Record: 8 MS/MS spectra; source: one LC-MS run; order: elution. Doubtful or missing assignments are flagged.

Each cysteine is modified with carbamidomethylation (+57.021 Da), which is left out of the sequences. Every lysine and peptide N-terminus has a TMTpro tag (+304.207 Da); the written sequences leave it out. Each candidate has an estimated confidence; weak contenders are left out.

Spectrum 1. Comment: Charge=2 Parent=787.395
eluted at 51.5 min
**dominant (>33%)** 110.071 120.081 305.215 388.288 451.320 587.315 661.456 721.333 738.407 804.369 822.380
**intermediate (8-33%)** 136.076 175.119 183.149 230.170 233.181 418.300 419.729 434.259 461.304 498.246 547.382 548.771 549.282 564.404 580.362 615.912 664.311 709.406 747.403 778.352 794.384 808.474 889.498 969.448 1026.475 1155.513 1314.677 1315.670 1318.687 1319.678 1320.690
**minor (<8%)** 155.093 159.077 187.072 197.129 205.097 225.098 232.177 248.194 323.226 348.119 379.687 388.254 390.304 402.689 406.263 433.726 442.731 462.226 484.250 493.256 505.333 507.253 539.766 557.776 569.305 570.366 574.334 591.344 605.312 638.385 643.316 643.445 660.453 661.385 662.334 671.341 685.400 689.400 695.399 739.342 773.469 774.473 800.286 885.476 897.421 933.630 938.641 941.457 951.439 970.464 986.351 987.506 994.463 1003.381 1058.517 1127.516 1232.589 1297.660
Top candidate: LSS(ph)LSDPVSER
Confidence: moderate, 70%
Runners-up: LSSLS(ph)DPVSER - very weak, 20%
Protein match: Sorbin and SH3 domain-containing protein 1 (SORBS1, Q9BX66)
Location: 324-334
Ions assigned, assuming the first: 175.119 = y1 | 305.215 = cleaved tag | 390.304 = a1 | 418.300 = b1 | 442.731 = y8-H2O^2+ | 505.333 = b2 | 569.305 = y5-H2O | 587.315 = y5 | 738.407 = precursor-H3PO4^2+ | 774.473 = b5-H3PO4 | 889.498 = b6-H3PO4 | 969.448 = b6-H2O | 1058.517 = y10-H3PO4

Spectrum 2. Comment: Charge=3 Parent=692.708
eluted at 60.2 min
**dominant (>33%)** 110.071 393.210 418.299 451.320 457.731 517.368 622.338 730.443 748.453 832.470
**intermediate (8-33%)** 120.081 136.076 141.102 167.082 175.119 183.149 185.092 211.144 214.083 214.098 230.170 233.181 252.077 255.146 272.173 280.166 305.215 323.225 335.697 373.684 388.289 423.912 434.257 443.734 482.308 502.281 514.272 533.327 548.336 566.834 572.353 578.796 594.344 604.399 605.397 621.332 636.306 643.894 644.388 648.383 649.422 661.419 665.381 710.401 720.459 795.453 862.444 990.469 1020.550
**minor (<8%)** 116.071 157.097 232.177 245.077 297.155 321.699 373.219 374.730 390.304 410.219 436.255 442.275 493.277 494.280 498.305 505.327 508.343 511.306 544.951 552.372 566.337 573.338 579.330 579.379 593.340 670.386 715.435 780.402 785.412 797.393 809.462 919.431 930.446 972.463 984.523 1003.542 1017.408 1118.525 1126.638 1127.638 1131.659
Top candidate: IVSGSPISTPSPS(ph)PLPR
Confidence: strong, 95%
Mods: phosphorylation on S13
Backbone bonds with an ion: 11 of 16
Protein match: YEATS domain-containing protein 2 (YEATS2, Q9ULM3)
Location: 461-477
Ions assigned: 175.119 = y1 | 255.146 = y2-NH3 | 272.173 = y2 | 305.215 = cleaved tag | 373.684 = y6^2+ | 390.304 = a1 | 418.299 = b1 | 482.308 = y4 | 517.368 = b2 | 604.399 = b3 | 648.383 = y6-H3PO4 | 661.419 = b4 | 720.459 = a5 | 730.443 = b5-H2O | 748.453 = b5 | 832.470 = y8-H3PO4 | 930.446 = y8 | 1020.550 = y10-H3PO4 | 1118.525 = y10

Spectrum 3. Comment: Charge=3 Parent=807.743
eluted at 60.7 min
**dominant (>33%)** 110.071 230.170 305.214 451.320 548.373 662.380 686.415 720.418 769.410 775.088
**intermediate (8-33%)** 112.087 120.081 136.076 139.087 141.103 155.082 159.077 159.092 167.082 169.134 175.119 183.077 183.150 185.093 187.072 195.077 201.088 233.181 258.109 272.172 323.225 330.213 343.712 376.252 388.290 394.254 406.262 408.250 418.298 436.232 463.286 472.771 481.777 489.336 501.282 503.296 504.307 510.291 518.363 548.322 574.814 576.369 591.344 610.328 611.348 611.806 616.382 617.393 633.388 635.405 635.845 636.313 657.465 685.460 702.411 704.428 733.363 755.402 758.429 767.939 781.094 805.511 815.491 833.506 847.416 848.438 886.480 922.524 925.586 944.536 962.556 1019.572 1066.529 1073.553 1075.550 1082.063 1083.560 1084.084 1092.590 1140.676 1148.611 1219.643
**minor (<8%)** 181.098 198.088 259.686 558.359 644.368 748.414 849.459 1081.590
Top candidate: ASLGSLEGEAEAEAS(ph)SPK
Confidence: moderate, 75%
Runners-up: ASLGSLEGEAEAEASS(ph)PK - very weak, 25%
Protein match: Neuroblast differentiation-associated protein AHNAK (AHNAK, Q09666)
Location: 5748-5765
Ions assigned, assuming the first: 258.109 = int GEA | 305.214 = cleaved tag | 376.252 = b1 | 451.320 = y1 | 463.286 = b2 | 548.373 = y2 | 558.359 = b3-H2O | 576.369 = b3 | 617.393 = y3-H2O | 633.388 = b4 | 635.405 = y3 | 702.411 = b5-H2O | 704.428 = y4-H3PO4 | 720.418 = b5 | 775.088 = precursor-H3PO4^3+ | 805.511 = a6 | 815.491 = b6-H2O | 833.506 = b6 | 944.536 = b7-H2O | 962.556 = b7 | 1019.572 = b8 | 1148.611 = b9 | 1219.643 = b10

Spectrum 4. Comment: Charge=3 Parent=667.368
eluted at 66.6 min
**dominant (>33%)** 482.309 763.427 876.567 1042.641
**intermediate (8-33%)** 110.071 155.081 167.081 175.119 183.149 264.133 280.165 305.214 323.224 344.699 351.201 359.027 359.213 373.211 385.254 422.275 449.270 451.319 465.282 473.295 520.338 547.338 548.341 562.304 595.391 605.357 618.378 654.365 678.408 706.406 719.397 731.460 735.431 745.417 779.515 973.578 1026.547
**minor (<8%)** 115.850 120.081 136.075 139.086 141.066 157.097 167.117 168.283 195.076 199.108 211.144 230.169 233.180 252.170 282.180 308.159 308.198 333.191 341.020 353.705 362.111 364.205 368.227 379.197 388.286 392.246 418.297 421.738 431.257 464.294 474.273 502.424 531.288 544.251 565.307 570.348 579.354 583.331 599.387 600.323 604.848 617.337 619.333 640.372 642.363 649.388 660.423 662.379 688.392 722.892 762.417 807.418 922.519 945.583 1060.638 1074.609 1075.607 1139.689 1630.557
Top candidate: SGVGTGPPS(ph)PIALPPLR
Confidence: very strong, 99%
Mods: phosphorylation on S9
Backbone bonds with an ion: 12 of 16
Protein match: Dual specificity tyrosine-phosphorylation-regulated kinase 2 (DYRK2, Q92630)
Location: 40-56
Ions assigned: 155.081 = int GP | 157.097 = int GV | 175.119 = y1 | 183.149 = int PI-CO | 211.144 = int PI | 282.180 = int PIA | 305.214 = cleaved tag | 308.198 = int LPP | 362.111 = int PPS(ph) | 368.227 = y3-NH3 | 385.254 = y3 | 392.246 = b1 | 431.257 = b2-H2O | 449.270 = b2 | 465.282 = y4-NH3 | 473.295 = y9-H3PO4^2+ | 482.309 = y4 | 520.338 = a3 | 548.341 = b3 | 562.304 = y10-NH3^2+ | 570.348 = y11-H3PO4^2+ | 595.391 = y5 | 605.357 = b4 | 619.333 = y11^2+ | 649.388 = y13-H3PO4^2+ | 678.408 = a5 | 688.392 = b5-H2O | 706.406 = b5 | 735.431 = a6 | 745.417 = b6-H2O | 763.427 = b6 | 779.515 = y7 | 876.567 = y8 | 945.583 = y9-H3PO4 | 1026.547 = b9-H3PO4 | 1042.641 = y10-H3PO4 | 1139.689 = y11-H3PO4

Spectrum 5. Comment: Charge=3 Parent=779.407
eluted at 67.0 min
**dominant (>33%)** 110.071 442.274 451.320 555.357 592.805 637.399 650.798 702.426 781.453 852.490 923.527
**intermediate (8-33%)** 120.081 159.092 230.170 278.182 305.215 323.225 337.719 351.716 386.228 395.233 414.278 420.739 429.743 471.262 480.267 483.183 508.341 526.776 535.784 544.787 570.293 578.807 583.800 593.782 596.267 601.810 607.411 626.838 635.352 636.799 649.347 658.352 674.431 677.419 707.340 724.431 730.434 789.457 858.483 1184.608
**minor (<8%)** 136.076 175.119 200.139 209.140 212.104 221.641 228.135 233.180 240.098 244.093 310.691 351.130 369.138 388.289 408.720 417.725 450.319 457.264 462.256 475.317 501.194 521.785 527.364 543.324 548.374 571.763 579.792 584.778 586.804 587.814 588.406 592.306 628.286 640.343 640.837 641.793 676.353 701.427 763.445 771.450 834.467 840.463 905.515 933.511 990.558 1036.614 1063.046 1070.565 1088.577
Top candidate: HLFSS(ph)TENLAAGSWK
Confidence: strong, 90%
Mods: phosphorylation on S5
Backbone bonds with an ion: 12 of 14
Protein match: Rab11 family-interacting protein 1 (RAB11FIP1, Q6WKZ4)
Location: 353-367
Ions assigned: 110.071 = imm(H) | 120.081 = imm(F) | 159.092 = imm(W) | 200.139 = int NL-CO | 221.641 = b1^2+ | 228.135 = int NL | 244.093 = int EN | 278.182 = b2^2+ | 305.215 = cleaved tag | 310.691 = y2-NH3^2+ | 351.716 = b3^2+ | 386.228 = b4-H2O^2+ | 395.233 = b4^2+ | 414.278 = a1 | 429.743 = b5-H3PO4^2+ | 442.274 = b1 | 451.320 = y1 | 480.267 = b6-H3PO4^2+ | 527.364 = a2 | 544.787 = b7-H3PO4^2+ | 555.357 = b2 | 584.778 = b7-H2O^2+ | 593.782 = b7^2+ | 601.810 = b8-H3PO4^2+ | 637.399 = y2 | 641.793 = b8-H2O^2+ | 650.798 = b8^2+ | 658.352 = b9-H3PO4^2+ | 674.431 = a3 | 702.426 = b3 | 707.340 = b9^2+ | 724.431 = y3 | 763.445 = y4-H2O | 771.450 = b4-H2O | 781.453 = y4 | 789.457 = b4 | 852.490 = y5 | 858.483 = b5-H3PO4 | 905.515 = y6-H2O | 923.527 = y6 | 1036.614 = y7 | 1088.577 = b7-H3PO4

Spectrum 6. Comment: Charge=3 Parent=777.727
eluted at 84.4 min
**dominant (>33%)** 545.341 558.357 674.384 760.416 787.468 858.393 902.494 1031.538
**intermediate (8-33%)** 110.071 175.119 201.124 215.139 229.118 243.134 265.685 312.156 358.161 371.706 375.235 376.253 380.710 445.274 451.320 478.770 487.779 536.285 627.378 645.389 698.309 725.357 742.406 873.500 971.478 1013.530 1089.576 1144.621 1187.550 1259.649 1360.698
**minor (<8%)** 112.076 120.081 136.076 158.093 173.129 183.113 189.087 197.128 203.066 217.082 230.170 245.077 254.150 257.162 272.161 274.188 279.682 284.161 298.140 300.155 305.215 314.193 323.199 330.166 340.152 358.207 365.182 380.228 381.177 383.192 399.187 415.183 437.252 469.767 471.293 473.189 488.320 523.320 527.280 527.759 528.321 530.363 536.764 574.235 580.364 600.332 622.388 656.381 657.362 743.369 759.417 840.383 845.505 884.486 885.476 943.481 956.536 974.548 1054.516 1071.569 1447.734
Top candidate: AS(ph)LSDLTDLEDIEGLTVR
Confidence: very strong, 99%
Mods: phosphorylation on S2
Backbone bonds with an ion: 15 of 17
Protein match: E3 ubiquitin-protein ligase rififylin (RFFL, Q8WZ73)
Location: 239-256
Ions assigned: 158.093 = y1-NH3 | 173.129 = int LS-CO | 175.119 = y1 | 183.113 = int LS-H2O | 189.087 = int TD-CO | 197.128 = int LT-H2O | 201.124 = int LS | 203.066 = int SD | 215.139 = int LT | 217.082 = int TD | 229.118 = int DL | 243.134 = int LE | 245.077 = int ED | 254.150 = int GLT-H2O | 257.162 = y2-NH3 | 272.161 = int GLT | 274.188 = y2 | 300.155 = int IEG | 305.215 = cleaved tag | 312.156 = int DLT-H2O | 330.166 = int DLT | 340.152 = int DLE-H2O | 358.161 = int DLE | 358.207 = y3-NH3 | 375.235 = y3 | 376.253 = b1 | 415.183 = int DIEG | 445.274 = b2-H3PO4 | 471.293 = y4-NH3 | 473.189 = int DLED | 488.320 = y4 | 545.341 = y5 | 558.357 = b3-H3PO4 | 645.389 = b4-H3PO4 | 657.362 = y6-NH3 | 674.384 = y6 | 725.357 = b4-H2O | 743.369 = b4 | 760.416 = b5-H3PO4 | 787.468 = y7 | 840.383 = b5-H2O | 858.393 = b5 | 873.500 = b6-H3PO4 | 884.486 = y8-H2O | 885.476 = y8-NH3 | 902.494 = y8 | 943.481 = a6 | 971.478 = b6 | 974.548 = b7-H3PO4 | 1013.530 = y9-H2O | 1031.538 = y9 | 1054.516 = b7-H2O | 1089.576 = b8-H3PO4 | 1144.621 = y10 | 1187.550 = b8 | 1259.649 = y11 | 1360.698 = y12

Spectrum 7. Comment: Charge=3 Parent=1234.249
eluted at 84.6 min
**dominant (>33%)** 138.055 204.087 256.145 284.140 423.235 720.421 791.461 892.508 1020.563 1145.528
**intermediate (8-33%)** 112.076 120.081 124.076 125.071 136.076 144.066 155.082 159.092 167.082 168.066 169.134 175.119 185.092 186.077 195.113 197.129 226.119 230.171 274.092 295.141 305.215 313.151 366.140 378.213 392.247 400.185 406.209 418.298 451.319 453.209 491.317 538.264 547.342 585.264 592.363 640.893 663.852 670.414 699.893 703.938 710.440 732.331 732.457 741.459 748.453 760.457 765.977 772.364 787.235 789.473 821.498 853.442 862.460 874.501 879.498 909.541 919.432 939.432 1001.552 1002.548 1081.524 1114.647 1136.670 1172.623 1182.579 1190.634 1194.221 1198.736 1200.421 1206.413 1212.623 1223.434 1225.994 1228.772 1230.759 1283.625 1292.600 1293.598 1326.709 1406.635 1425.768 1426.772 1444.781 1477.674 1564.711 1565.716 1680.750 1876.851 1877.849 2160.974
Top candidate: SVTQATQTS(ph)PGVPWPSQSANFPEFSFDFTR
Confidence: strong, 90%
Runners-up: SVTQATQT(ph)SPGVPWPSQSANFPEFSFDFTR - very weak, 10%
Mods: phosphorylation on S9
Backbone bonds with an ion: 18 of 29
Protein match: Bridge-like lipid transfer protein family member 3B (BLTP3B, A0JNW5)
Location: 1394-1423
Ions assigned, assuming the first: 120.081 = imm(F) | 159.092 = imm(W) | 175.119 = y1 | 295.141 = int PSQ-H2O | 305.215 = cleaved tag | 313.151 = int PSQ | 392.247 = b1 | 400.185 = int PSQS | 406.209 = y3-NH3 | 423.235 = y3 | 491.317 = b2 | 538.264 = y4 | 585.264 = int PSQSAN | 592.363 = b3 | 720.421 = b4 | 772.364 = y6 | 791.461 = b5 | 874.501 = b6-H2O | 892.508 = b6 | 919.432 = y7 | 1002.548 = b7-H2O | 1020.563 = b7 | 1145.528 = y9 | 1190.634 = b9-H3PO4 | 1292.600 = y10 | 1293.598 = y10 13C | 1406.635 = y11 | 1477.674 = y12 | 1564.711 = y13 | 1565.716 = y13 13C | 1876.851 = y16 | 1877.849 = y16 13C

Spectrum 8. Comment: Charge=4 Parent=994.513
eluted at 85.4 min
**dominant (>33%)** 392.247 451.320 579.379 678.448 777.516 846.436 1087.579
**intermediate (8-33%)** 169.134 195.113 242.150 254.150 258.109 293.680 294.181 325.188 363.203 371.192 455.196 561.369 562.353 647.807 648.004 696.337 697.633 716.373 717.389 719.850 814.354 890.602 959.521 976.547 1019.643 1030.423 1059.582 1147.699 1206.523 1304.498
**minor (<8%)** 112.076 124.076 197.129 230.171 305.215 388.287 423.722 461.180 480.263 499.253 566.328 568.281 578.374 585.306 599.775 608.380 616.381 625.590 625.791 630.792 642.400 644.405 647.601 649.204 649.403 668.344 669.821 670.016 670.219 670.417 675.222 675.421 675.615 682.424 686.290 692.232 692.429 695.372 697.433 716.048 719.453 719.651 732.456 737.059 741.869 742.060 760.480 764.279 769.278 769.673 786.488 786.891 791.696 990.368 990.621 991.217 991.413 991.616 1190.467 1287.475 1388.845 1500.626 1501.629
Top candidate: SPPMELQPPVS(ph)PQQSECNPVGALQELVVQK
Confidence: moderate, 75%
Runners-up: SPPMELQPPVSPQQS(ph)ECNPVGALQELVVQK - very weak, 10%
Protein match: RISC-loading complex subunit TARBP2 (TARBP2, Q15633)
Location: 142-171
Ions assigned, assuming the first: 169.134 = int PV-CO | 195.113 = int PP | 197.129 = int PV | 242.150 = int LQ | 254.150 = int PVG | 258.109 = int QE | 294.181 = int PPV | 305.215 = cleaved tag | 325.188 = int PVGA | 371.192 = int ELQ | 392.247 = b1 | 451.320 = y1 | 455.196 = int PPME | 461.180 = int PPVS(ph) | 561.369 = y2-H2O | 562.353 = y2-NH3 | 566.328 = int PVGALQ | 568.281 = int PPMEL | 579.379 = y2 | 678.448 = y3 | 686.290 = int PPVS(ph)PQ | 696.337 = int PPMELQ | 717.389 = b4 | 777.516 = y4 | 846.436 = b5 | 890.602 = y5 | 959.521 = b6 | 1019.643 = y6 | 1059.582 = a7 | 1087.579 = b7 | 1147.699 = y7 | 1388.845 = y10

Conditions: Species sampled: Homo sapiens. The study asks how 3D spheroid culture, which mimics malignant peritoneal effusion, changes the proteome and phosphoproteome of high grade endometrial carcinoma cells, and whether the kinase MAPK14 (p38a) is needed for these changes. Wild type and MAPK14 knockout HEC-50B cells were grown as 2D monolayers or 3D spheroids for 12 days in biological triplicate, then TMTpro 16plex labelled and pooled. These runs are the phosphopeptide-enriched fractions of the pooled plex. CSK lysis, reduction/alkylation, LysC/trypsin digestion, TMTpro 16plex labelling, pooling, high pH reversed-phase fractionation, Fe-NTA phosphopeptide enrichment; nanoLC on Aurora C18, 100 min gradient, Orbitrap Exploris 480 turboTMTpro, HCD. Sample conditions: strain: HEC-50B; material: cells; time: 12 days culture; extract: phosphopeptides (Fe-NTA enrichment); mixed conditions: wild type and MAPK14 knockout, 2D monolayer and 3D spheroid; fraction: 3. Digestion of the proteins employed trypsin. Peptides were fragmented with HCD and the spectra were recorded on Orbitrap Exploris 480.